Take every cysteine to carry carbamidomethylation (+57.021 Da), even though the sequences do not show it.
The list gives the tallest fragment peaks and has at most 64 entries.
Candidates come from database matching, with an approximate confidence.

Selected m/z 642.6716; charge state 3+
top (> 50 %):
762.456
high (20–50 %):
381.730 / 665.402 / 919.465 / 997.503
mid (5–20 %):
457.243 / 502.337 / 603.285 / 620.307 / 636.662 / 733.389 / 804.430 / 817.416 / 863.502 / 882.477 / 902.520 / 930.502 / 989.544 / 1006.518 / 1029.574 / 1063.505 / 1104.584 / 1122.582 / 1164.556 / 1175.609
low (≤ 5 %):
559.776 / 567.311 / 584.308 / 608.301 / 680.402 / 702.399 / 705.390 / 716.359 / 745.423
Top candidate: KAEQYLADSGTPYTIIR
Probability correct: 0.99
Modifications: none
Chemical formula: C86H136N22O28
Theoretical neutral mass: 1924.9894 Da
Bond coverage: 9 of 16
Identified fragments: y4 = 502.34 | y5 = 665.40 | y6 = 762.46 | y6^2 = 381.73 | y7 = 863.50 | y10 = 1122.58 | b4 = 457.24 | b5 = 620.31 | b6 = 733.39 | b7 = 804.43 | b8 = 919.47 | b10 = 1063.51 | b11 = 1164.56 | y6-NH3 = 745.42 | y8-H2O = 902.52 | y9-H2O = 989.54 | y10-H2O = 1104.58 | y11-H2O = 1175.61 | b5-NH3 = 603.29 | b6-NH3 = 716.36

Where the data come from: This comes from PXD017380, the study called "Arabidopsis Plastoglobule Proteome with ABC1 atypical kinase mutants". Species of origin: Arabidopsis thaliana. Conditions of this sample: strain: Col-0; time: 2.5 weeks growth; medium: soil, 16 hour photoperiod. enzyme=trypsin. Recorded on Q Exactive.